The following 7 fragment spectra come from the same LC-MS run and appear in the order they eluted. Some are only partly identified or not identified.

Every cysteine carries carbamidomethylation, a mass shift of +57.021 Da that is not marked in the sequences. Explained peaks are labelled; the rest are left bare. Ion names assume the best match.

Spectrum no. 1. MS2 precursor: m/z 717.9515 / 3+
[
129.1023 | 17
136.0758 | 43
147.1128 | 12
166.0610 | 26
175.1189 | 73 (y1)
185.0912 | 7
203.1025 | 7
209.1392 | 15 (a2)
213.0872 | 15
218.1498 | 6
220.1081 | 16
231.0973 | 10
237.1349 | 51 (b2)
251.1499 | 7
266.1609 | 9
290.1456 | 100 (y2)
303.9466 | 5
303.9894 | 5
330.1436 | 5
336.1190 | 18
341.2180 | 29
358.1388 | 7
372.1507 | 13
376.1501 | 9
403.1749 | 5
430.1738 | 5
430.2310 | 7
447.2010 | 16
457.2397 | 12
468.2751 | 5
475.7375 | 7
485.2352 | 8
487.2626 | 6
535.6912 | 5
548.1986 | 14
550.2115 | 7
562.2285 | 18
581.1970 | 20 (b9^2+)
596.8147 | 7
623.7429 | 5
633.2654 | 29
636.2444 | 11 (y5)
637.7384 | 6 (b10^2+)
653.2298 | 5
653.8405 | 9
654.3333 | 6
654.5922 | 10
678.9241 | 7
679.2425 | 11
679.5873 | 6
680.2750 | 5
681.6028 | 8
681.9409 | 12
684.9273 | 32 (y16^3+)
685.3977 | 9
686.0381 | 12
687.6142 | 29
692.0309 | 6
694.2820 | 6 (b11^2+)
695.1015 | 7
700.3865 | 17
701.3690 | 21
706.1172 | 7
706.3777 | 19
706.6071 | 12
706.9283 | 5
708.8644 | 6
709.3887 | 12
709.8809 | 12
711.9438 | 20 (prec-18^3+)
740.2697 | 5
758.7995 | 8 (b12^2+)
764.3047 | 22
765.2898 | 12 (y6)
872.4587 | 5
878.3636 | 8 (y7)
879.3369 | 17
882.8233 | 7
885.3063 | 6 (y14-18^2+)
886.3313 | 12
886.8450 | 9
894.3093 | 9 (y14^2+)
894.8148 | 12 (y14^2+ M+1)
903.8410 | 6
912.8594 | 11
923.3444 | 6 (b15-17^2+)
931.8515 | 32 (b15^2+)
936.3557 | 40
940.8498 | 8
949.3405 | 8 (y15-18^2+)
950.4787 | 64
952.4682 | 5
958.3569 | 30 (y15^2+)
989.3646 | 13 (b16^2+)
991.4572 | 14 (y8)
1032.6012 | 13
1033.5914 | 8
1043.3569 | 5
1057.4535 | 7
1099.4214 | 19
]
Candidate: VHKECCHGDLLECADDR and a calcium ion in place of two protons (+37.947 Da), position not fixed by the fragments
Chance of being right: 0.90
Alternatives: none

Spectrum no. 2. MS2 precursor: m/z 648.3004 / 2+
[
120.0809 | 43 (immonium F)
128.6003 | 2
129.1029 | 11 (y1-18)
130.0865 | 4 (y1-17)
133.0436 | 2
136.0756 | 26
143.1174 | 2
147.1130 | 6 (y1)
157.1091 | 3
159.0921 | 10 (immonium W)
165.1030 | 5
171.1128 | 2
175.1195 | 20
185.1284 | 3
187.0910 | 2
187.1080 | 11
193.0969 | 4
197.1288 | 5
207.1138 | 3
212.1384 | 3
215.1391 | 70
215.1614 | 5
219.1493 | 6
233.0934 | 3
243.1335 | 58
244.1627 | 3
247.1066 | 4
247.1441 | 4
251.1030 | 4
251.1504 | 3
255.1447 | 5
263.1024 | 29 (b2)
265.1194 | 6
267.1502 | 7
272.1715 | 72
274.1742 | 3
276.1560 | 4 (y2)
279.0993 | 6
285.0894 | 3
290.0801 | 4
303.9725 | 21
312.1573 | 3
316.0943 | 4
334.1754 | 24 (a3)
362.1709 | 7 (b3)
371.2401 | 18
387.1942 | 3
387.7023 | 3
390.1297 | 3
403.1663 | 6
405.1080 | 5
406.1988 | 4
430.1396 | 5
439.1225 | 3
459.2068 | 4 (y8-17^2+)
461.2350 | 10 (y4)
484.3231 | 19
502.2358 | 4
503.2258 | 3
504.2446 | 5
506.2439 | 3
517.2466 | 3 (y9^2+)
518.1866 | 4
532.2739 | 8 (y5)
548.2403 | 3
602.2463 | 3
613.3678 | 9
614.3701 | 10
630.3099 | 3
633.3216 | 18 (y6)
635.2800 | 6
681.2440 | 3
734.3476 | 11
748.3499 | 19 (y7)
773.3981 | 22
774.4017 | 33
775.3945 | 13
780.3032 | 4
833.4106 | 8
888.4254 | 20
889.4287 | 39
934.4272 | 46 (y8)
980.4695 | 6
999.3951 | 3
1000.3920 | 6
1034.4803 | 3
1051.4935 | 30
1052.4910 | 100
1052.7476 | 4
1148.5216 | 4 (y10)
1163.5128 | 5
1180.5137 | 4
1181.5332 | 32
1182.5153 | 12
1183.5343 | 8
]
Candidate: FN(deam)VWDTAGQEK
Chance of being right: 0.99
Alternatives: none
Monoisotopic mass: 1294.5830 Da; Cleavages seen: 9 of 10; Order not fixed by the main ion series: G8-Q9

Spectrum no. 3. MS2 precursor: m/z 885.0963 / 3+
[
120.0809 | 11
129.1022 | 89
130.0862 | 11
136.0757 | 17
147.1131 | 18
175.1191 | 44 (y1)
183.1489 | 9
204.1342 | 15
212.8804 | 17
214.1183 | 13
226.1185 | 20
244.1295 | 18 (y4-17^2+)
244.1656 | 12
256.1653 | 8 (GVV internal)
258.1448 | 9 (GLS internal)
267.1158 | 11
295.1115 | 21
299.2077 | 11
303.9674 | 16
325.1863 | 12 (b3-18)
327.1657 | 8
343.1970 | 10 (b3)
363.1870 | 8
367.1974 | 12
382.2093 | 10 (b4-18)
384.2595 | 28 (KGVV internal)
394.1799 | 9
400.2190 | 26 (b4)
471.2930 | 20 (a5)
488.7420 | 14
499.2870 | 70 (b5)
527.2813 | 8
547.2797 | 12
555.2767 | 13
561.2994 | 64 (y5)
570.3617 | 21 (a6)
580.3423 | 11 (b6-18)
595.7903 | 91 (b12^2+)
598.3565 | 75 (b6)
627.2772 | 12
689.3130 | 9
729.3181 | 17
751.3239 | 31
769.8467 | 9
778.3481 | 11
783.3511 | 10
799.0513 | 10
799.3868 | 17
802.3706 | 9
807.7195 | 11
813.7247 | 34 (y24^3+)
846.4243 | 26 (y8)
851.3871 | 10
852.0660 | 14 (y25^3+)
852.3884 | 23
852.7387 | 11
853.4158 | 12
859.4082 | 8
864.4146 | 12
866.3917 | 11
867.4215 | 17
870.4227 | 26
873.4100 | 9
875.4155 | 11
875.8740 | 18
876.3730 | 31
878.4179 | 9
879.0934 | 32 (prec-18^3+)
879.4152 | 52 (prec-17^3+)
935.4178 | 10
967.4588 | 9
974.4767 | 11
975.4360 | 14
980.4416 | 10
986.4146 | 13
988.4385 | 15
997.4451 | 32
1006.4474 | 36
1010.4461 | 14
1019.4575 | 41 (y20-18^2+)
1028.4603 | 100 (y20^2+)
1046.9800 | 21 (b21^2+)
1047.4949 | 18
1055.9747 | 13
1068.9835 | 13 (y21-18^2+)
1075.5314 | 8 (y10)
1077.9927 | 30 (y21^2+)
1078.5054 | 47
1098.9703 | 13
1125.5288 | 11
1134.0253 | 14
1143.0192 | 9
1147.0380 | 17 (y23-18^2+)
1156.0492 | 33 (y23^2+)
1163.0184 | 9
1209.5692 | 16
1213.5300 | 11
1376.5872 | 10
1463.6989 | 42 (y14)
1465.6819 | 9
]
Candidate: VDKGVVPLAGTDGETTTQGLDGLSER with a calcium ion in place of two protons (+37.947 Da) (unlocalised)
Chance of being right: 0.40
Alternatives: none

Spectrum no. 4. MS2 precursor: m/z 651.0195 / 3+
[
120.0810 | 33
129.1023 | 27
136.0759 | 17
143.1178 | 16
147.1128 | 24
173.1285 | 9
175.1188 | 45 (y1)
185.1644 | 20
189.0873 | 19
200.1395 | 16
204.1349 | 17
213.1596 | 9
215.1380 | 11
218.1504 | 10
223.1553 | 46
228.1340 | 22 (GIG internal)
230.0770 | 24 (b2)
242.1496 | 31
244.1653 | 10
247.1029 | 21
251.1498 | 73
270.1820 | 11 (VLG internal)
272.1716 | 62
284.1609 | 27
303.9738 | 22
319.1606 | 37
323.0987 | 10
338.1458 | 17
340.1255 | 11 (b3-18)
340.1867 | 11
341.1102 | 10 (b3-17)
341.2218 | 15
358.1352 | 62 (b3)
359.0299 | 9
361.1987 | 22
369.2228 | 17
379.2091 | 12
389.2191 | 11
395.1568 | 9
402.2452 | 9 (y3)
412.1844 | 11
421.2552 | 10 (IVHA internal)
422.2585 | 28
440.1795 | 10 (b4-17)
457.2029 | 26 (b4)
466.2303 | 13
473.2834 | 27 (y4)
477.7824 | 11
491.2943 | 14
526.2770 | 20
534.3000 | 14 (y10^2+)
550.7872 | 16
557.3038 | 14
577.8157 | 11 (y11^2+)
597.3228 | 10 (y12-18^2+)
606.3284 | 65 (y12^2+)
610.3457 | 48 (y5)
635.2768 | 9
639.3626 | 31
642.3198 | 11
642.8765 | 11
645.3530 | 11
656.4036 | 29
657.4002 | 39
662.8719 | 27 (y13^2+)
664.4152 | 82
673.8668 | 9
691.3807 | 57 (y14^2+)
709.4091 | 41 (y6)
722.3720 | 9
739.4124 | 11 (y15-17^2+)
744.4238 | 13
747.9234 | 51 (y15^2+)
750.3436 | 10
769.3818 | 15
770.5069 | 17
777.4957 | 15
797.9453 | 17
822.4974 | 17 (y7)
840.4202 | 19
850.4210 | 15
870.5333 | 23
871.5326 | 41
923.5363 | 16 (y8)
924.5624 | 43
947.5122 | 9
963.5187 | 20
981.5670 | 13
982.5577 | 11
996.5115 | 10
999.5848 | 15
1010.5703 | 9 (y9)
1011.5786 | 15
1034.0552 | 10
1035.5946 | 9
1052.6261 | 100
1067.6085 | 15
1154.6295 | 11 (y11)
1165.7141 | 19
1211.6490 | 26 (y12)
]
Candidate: NN(deam)QVLGIGSGSTIVHAVQR
Chance of being right: 0.60
Alternatives: N(deam)NQVLGIGSGSTIVHAVQR 0.40
Positional isomers that this scan does not fully resolve.

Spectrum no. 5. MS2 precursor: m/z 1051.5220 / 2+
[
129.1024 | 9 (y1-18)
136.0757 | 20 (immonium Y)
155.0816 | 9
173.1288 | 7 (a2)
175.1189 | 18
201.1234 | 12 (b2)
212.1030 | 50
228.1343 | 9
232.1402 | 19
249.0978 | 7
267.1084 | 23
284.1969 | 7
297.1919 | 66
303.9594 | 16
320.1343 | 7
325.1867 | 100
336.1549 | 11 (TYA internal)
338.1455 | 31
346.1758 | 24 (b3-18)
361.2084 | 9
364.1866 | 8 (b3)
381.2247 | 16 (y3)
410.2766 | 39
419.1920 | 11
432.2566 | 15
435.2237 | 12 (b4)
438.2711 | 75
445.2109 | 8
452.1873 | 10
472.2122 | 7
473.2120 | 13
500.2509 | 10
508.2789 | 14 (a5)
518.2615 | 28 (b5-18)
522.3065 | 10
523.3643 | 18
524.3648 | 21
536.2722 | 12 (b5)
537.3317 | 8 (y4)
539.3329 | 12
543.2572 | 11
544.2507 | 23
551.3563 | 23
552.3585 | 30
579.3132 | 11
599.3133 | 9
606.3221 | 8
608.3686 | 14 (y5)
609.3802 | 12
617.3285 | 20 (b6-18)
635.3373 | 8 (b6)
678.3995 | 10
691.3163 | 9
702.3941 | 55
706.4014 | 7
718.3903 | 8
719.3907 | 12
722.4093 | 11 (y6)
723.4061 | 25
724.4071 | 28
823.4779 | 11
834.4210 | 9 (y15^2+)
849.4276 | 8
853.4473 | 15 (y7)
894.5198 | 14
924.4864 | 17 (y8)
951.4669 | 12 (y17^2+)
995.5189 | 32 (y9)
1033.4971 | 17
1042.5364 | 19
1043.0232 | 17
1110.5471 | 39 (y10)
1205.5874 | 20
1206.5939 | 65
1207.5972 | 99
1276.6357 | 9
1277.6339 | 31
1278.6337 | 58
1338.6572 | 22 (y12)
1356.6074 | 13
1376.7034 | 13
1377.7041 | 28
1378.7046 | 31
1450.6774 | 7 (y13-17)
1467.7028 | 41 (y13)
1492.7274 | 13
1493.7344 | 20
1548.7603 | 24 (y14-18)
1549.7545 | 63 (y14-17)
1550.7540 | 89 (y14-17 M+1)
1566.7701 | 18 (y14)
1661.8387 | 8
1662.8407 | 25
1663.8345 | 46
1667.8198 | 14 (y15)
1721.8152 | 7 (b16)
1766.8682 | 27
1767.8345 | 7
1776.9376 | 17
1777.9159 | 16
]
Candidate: VTYATVEEVDAAMNARPHK
Chance of being right: 0.99
Alternatives: none
Monoisotopic mass: 2101.0262 Da; Cleavages seen: 14 of 18; Order not fixed by the main ion series: V1-T2, E8-V9, P17-K19

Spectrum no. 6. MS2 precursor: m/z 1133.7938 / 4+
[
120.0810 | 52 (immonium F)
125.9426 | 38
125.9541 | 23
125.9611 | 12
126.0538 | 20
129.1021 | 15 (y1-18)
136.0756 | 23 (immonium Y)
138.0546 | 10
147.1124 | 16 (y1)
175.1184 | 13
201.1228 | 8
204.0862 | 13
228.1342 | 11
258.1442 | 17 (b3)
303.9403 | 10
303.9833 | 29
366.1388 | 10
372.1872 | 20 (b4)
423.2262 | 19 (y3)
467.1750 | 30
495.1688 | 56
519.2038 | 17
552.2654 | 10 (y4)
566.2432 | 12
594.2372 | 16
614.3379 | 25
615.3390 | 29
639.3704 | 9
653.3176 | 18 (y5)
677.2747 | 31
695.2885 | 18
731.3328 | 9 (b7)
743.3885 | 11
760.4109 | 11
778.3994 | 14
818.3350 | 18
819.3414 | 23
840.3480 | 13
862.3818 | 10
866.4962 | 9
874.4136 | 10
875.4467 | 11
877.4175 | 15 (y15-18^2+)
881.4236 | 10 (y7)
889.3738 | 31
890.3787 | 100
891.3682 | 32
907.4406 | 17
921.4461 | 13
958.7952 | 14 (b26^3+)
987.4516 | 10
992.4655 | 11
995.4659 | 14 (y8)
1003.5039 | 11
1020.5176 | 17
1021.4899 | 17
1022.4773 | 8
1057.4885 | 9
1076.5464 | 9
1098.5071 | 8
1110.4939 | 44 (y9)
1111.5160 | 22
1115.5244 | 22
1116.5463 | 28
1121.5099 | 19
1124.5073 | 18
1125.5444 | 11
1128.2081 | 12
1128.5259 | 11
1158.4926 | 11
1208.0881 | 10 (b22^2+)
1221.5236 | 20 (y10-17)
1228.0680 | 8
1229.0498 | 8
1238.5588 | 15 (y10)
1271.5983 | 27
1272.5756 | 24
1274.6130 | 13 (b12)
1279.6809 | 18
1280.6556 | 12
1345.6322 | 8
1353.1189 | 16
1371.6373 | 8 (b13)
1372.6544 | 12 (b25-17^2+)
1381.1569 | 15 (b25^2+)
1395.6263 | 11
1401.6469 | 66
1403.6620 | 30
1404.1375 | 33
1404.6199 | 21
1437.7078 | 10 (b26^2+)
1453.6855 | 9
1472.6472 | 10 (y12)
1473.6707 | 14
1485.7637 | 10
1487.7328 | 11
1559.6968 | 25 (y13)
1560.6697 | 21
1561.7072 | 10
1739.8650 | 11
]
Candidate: SGINPFDSQEAKPYKNDPEILAMTNLVSAYQN(deam)NDITEFEK
Chance of being right: 0.85
Alternatives: SGINPFDSQEAKPYKNDPEILAMTNLVSAYQNN(deam)DITEFEK 0.05
Positional isomers that this scan does not fully resolve.
Monoisotopic mass: 4531.1377 Da; Cleavages seen: 18 of 39; Order not fixed by the main ion series: S1-I3, P5-D7, S8-K12, Y14-A22, M23-N25, A29-Y30, D34-I35, F38-E39

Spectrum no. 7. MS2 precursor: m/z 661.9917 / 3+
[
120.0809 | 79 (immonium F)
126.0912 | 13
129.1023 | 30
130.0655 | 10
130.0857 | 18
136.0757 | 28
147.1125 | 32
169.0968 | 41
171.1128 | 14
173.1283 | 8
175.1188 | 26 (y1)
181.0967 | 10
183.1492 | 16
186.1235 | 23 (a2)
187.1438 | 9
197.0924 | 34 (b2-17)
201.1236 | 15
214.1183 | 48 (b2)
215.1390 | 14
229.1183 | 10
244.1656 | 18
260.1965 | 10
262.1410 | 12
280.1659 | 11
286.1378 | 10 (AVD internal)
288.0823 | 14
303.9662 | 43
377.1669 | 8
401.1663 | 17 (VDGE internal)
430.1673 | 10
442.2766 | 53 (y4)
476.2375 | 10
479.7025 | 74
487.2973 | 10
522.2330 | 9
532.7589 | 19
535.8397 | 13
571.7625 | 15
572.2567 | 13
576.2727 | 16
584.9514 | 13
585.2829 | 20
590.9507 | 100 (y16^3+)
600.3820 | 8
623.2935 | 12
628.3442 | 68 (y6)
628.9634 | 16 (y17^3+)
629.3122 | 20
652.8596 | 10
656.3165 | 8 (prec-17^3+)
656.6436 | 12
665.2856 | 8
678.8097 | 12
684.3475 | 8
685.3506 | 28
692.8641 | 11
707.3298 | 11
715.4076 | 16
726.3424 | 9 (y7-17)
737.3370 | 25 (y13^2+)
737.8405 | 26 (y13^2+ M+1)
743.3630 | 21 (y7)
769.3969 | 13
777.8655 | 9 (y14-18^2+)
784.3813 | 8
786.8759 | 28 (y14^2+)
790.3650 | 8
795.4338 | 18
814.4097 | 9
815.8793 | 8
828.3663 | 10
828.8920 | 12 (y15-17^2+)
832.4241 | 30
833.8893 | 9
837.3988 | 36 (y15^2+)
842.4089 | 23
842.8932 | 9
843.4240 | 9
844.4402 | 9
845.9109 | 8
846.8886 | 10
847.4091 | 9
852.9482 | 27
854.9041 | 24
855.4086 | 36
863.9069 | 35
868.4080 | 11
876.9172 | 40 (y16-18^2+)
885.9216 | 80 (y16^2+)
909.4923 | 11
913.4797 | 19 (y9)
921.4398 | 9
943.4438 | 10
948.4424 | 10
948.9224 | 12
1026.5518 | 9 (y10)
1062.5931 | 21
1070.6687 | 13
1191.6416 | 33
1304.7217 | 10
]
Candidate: VNPTVFFDIAVDGEPLGR plus a potassium ion in place of a proton (+37.956 Da), site not determined
Chance of being right: 0.90
Alternatives: none

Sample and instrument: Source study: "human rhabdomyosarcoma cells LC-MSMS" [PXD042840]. Species sampled: Homo sapiens. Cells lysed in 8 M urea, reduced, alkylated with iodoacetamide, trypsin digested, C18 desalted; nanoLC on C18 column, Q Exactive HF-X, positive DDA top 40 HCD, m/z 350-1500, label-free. Sample conditions: run type: blank. The peptides come from proteins digested with trypsin. Fragmentation type: HCD.